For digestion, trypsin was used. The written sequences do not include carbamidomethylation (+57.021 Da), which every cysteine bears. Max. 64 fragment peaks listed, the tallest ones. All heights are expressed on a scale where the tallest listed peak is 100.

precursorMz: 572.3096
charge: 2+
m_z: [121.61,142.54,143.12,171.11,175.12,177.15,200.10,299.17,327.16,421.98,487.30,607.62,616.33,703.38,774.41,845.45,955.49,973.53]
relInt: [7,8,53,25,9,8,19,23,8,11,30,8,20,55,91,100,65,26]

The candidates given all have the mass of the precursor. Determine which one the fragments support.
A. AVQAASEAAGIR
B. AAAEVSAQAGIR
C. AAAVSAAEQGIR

Pick A, AVQAASEAAGIR. Count the b and y ions that match: 8 for A, 1 for B and 1 for C.

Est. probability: 99%
Peak assignments:
845.45 → y9
774.41 → y8
955.49 → y10-H2O
703.38 → y7
143.12 → a2
487.30 → y5
171.11 → b2
299.17 → b3
616.33 → y6
200.10 → internal QA
175.12 → y1